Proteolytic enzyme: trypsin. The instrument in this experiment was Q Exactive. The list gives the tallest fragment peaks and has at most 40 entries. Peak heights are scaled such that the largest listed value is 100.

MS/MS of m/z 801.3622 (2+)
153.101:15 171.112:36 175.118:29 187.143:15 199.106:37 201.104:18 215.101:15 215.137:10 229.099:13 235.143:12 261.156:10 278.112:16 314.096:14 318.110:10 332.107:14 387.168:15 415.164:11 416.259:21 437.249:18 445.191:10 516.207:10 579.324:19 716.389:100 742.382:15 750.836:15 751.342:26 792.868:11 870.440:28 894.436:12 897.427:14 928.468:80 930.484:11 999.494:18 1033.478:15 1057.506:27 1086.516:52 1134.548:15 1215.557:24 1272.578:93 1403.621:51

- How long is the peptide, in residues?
  Length: 14 residues.

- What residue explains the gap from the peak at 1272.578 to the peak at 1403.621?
  Measured gap 131.043 versus residue mass 131.040: a match to methionine (M).

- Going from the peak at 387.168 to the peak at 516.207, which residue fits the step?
  The match is glutamate (E): gap 129.039, residue mass 129.043.

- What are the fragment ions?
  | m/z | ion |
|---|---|
| 175.12 | y1 +R |
| 416.26 | y4 +GAL |
| 579.32 | y5 +Y |
| 742.38 | y6 +Y |
| 870.44 | y7 +Q |
| 1086.52 | y9 +SE |
| 1215.56 | y10 +E |
| 1272.58 | y11 +G |
| 1403.62 | y12 +M |
| 750.84 | y13++ +P |
| 199.11 | b2 +TP |
| 387.17 | b4 +MG |
| 516.21 | b5 +E |
| 171.11 | a2 |
| 201.10 | internal PM-CO |
| 229.10 | internal PM |
| 318.11 | internal MGE |
| 415.16 | internal PMGE |
| 751.34 | y13++ M+1 |

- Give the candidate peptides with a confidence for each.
  TPMGESEQYYGALR [fairly confident]